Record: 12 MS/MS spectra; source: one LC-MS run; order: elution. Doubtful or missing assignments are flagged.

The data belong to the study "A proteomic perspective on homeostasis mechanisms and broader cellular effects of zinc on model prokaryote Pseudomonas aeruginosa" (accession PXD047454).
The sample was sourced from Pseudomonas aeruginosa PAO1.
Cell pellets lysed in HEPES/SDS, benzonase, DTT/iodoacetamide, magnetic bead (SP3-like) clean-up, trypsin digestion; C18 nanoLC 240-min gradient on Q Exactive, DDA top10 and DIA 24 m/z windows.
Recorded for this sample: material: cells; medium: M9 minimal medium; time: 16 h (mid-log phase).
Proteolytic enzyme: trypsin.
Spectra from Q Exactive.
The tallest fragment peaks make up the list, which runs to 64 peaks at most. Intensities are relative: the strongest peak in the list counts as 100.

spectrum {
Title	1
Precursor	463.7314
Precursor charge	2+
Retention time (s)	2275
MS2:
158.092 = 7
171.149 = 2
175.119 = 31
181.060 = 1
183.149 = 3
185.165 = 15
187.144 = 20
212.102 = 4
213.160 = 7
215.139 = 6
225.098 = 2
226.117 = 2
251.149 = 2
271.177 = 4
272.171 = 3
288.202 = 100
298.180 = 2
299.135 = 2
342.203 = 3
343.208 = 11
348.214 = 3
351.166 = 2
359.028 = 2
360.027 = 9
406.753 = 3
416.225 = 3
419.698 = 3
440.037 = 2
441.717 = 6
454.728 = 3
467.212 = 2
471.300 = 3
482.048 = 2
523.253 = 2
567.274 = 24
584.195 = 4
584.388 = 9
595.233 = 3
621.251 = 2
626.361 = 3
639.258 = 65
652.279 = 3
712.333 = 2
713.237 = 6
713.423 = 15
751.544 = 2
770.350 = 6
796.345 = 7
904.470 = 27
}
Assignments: y1-NH3 (158.092) | y1 (175.119) | a2 (187.144) | b2 (215.139) | y2-NH3 (271.177) | y2 (288.202) | parent-H2O 2+ (454.728) | b4 (467.212) | b6-H2O (621.251) | b6 (639.258) | y7-NH3 (796.345)
Call: ITTEGDLR plus a sodium ion in place of a proton (+21.982 Da), site not determined [90%]

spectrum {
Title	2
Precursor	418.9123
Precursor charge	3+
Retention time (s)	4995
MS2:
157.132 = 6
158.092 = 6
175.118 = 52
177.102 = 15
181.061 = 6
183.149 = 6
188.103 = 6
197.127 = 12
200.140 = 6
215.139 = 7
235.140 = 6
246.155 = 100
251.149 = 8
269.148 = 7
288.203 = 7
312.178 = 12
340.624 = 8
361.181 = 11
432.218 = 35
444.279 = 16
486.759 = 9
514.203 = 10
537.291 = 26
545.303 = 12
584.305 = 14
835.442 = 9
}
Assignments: y1-NH3 (158.092) | y1 (175.118) | y2 (246.155) | y3 (361.181) | y4 (432.218) | y5 (545.303)
Call: IKPLEGALADAR selected as M+1 [90%]

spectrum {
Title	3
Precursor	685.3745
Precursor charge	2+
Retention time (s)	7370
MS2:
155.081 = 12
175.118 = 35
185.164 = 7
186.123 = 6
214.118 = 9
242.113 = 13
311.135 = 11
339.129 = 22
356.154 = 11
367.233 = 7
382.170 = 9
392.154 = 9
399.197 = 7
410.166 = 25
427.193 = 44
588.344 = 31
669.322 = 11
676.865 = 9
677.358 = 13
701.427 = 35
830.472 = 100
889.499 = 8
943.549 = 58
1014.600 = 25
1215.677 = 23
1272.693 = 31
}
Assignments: b2 (155.081) | y1 (175.118) | a3 (214.118) | b3 (242.113) | b4-NH3 (339.129) | b4 (356.154) | a5 (399.197) | b5-NH3 (410.166) | b5 (427.193) | y5 (588.344) | b7 (669.322) | parent-NH3 2+ (676.865) | y6 (701.427) | y7 (830.472) | y8 (943.549) | y9 (1014.600) | y11 (1215.677) | y12 (1272.693)
Call: PGSNAIEISNLVR [99%]

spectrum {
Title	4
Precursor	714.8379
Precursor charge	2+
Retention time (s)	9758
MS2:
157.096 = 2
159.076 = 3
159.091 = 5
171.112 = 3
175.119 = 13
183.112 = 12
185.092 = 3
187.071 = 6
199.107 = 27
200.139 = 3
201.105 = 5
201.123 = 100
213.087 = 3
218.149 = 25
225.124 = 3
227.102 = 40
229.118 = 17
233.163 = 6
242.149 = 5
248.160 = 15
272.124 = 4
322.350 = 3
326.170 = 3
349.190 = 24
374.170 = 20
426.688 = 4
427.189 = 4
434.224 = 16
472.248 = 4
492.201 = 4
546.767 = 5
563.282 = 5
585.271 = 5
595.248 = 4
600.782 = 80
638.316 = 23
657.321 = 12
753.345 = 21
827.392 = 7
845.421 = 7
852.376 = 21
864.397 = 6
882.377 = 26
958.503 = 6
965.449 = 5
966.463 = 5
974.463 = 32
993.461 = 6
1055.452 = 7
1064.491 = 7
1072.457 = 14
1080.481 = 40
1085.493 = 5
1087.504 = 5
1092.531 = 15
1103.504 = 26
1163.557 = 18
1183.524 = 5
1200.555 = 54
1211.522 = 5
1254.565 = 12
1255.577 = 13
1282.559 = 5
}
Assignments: int PE-CO (199.107) | y2-H2O (200.139) | a2 (201.123) | y2 (218.149) | int PE (227.102) | b2 (229.118) | b3 (326.170) | y3 (349.190) | int PEF (374.170) | y5 (563.282) | y10 2+ (600.782) | y11 2+ (657.321) | y7 (827.392) | b8 (965.449) | y8 (974.463) | b9 (1080.481) | y9-H2O (1085.493) | y9 (1103.504) | y10-NH3 (1183.524) | y10 (1200.555) | b10 (1211.522) | a11 (1254.565) | a11 13C (1255.577) | b11 (1282.559)
Call: DLPEFIEVDMAK plus a sodium ion in place of a proton (+21.982 Da), site not determined [90%]

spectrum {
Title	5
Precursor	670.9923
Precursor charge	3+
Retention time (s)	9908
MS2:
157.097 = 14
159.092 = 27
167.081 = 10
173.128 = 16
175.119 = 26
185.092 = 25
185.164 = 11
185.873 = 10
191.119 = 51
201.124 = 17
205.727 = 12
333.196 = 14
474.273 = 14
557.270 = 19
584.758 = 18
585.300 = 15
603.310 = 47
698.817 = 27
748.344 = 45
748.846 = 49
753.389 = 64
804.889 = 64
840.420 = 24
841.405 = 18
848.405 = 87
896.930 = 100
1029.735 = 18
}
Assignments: int PS-CO (157.097) | int PS-H2O (167.081) | int SL-CO (173.128) | y1 (175.119) | int PS (185.092) | a2 (191.119) | int SL (201.124) | y4 (474.273) | y10 2+ (584.758) | y5-H2O (585.300) | y5 (603.310) | y12 2+ (698.817) | y13 2+ (748.344) | y13 2+ 13C (748.846) | y14 2+ (804.889) | y15 2+ (848.405) | y16 2+ (896.930)
Call: FAPSLVIDDAEIDEGLER with a sodium ion in place of a proton (+21.982 Da); the site is not settled [90%]

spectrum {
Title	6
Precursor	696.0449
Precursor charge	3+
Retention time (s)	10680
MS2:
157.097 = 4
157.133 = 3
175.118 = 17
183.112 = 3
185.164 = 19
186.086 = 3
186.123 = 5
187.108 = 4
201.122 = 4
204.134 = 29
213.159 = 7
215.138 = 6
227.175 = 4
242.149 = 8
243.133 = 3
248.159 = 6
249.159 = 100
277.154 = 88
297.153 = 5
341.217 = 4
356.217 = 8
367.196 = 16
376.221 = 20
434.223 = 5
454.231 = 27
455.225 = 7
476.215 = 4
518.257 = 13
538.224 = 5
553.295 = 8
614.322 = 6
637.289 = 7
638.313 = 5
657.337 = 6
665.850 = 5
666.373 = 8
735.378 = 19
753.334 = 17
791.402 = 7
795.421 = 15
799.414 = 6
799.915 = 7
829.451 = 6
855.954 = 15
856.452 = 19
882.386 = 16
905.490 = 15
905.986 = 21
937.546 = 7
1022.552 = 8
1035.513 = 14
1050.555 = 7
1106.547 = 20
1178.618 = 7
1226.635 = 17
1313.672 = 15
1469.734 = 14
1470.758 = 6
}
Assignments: none made
Call: unidentified

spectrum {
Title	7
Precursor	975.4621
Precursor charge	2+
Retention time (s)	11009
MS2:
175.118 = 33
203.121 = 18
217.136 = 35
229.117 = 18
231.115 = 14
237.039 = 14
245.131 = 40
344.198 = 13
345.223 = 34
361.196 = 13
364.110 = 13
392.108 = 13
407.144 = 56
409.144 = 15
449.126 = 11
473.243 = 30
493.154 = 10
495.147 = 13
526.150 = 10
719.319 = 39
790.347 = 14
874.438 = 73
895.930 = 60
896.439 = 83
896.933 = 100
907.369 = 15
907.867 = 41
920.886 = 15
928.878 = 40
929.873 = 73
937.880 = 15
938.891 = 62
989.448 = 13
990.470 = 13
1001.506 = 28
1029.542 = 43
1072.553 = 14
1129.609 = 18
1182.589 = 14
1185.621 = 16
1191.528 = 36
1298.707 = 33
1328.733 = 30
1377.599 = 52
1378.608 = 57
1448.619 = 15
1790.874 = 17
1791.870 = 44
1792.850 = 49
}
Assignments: y1 (175.118) | a2 (217.136) | b2 (245.131) | b3 (344.198) | y2 (361.196) | b4 (473.243) | y7 (874.438) | y10 (1191.528) | y11 (1377.599) | y11 13C (1378.608)
Call: MLVEVWSDDPLSSEWR selected as M+1 [99%]

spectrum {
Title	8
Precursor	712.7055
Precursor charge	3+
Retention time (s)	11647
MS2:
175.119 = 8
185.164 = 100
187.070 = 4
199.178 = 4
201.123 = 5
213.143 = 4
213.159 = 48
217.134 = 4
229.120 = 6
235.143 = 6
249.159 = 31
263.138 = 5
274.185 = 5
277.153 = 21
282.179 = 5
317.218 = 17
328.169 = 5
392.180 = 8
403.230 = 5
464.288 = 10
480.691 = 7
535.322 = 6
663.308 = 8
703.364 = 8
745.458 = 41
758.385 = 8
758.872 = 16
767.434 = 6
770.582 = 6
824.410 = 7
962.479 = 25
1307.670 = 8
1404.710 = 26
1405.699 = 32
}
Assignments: a2 (185.164) | int LD-CO (201.123) | b2 (213.159) | int LD (229.120) | int VY-CO (235.143) | int YL-CO (249.159) | int VY (263.138) | int YL (277.153) | int PLA (282.179) | y3 (317.218) | int YLD (392.180) | y4 (464.288) | y5 (535.322) | y7 (745.458) | y13-NH3 2+ (758.385) | y14 2+ (824.410) | y16 2+ (962.479) | y11 (1307.670) | y12 (1404.710)
Call: LVYLDQPFTYEPLAFGLK, carrying a sodium ion in place of a proton (+21.982 Da) at an undetermined site [40%]

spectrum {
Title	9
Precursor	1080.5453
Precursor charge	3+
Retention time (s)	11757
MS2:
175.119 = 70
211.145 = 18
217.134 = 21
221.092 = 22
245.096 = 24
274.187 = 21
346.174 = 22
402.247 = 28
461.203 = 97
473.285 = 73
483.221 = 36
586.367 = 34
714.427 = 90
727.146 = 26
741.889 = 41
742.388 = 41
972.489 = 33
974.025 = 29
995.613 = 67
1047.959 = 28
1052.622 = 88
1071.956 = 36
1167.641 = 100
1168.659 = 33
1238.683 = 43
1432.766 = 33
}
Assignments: y1 (175.119) | int LP (211.145) | int PM(ox) (245.096) | int PFT (346.174) | y3 (402.247) | int PFTD (461.203) | y4 (473.285) | int PAAGAD (483.221) | y5 (586.367) | y6 (714.427) | y14 2+ (741.889) | y14 2+ 13C (742.388) | y9 (995.613) | y10 (1052.622) | y11 (1167.641) | y12 (1238.683)
Call: GLPAAGADVIELGMPFTDPM(ox)ADGPAIQLANIR selected as M+2 [85%]

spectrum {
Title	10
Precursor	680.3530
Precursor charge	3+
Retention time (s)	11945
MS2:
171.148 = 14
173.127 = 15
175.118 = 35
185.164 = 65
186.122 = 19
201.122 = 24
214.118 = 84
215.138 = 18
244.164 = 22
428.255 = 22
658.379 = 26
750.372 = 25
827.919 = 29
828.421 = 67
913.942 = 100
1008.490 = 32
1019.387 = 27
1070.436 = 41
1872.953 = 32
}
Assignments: y1 (175.118) | a2 (185.164) | y5 (658.379) | y15 2+ (827.919) | y17 2+ (913.942) | b11 (1070.436)
Call: VIGDAGEGFSDLVVEIIQR with a sodium ion in place of a proton (+21.982 Da); the site is not settled [40%]

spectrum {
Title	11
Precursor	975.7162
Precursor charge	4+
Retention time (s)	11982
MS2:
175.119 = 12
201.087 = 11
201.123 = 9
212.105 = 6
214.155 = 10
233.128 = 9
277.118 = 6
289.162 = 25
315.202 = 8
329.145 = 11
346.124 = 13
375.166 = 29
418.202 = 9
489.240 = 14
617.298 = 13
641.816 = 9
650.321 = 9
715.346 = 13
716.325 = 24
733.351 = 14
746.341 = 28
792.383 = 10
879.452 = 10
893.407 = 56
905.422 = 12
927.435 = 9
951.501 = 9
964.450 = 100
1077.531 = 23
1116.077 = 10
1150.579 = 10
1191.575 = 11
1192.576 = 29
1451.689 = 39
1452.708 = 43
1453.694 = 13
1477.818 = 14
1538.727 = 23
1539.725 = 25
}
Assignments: y1 (175.119) | int AE (201.087) | int VT (201.123) | int PN (212.105) | a2 (214.155) | int FE (277.118) | y2 (289.162) | int AEQ (329.145) | int TED (346.124) | int YPN (375.166) | y3 (418.202) | y4 (489.240) | y5 (617.298) | b6-H2O (715.346) | b6-NH3 (716.325) | b6 (733.351) | y6 (746.341) | y7 (893.407) | y8 (964.450) | y9 (1077.531) | y10 (1191.575) | y10 13C (1192.576) | y12 (1451.689) | y13 (1538.727) | y13 13C (1539.725)
Call: QIAEQYPNLANGIEVTEDVFESPYNIAFEQAENR selected as M+1 [85%]

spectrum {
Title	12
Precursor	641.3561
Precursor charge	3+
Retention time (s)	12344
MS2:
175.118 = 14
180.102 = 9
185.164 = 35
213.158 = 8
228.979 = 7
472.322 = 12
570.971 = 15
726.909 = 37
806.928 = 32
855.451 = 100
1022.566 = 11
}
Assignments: y1 (175.118) | a2 (185.164) | b2 (213.158) | y4 (472.322) | y14 2+ (726.909) | y15 2+ (806.928) | y16 2+ (855.451)
Call: VLPC(cam)TLALFGALGDLALR, carrying a sodium ion in place of a proton (+21.982 Da) at an undetermined site [40%]